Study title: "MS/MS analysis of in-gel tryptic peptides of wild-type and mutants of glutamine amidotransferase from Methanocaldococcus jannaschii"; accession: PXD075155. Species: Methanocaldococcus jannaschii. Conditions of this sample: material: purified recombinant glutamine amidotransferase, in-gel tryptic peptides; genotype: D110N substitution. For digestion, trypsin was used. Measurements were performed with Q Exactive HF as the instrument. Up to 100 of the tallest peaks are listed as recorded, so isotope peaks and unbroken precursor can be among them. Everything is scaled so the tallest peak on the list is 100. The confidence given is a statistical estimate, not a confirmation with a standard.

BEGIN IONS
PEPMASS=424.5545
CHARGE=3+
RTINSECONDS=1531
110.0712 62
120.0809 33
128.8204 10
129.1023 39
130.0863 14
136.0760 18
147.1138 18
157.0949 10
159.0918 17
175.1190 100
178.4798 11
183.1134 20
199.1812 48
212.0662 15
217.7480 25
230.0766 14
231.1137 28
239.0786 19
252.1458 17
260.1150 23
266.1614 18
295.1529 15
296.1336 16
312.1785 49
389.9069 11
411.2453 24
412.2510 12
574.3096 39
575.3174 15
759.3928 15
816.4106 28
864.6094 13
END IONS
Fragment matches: immonium H = 110.07 | immonium Y = 136.08 | y1 = 175.12 | a2 = 199.18 | int. DN = 230.08 | y2-NH3 = 295.15 | y2 = 312.18 | y3 = 411.25 | y3 13C = 412.25 | y4 = 574.31 | y4 13C = 575.32 | y6 = 759.39 | y7 = 816.41
Best candidate: ILDNGGQYVHR
Confidence: 0.99
Calculated mass: 1270.6418 Da; Precursor error: -0.1 ppm; Share of listed intensity explained: 55%; Cleavages seen: 6 of 10; From protein: GMP synthase [glutamine-hydrolyzing] subunit A (guaAA, Q58970); Taxon: Methanocaldococcus jannaschii; Peptide ends: one end was not made by the enzyme; Stretches of unproven order: I1-N4, G6-Q7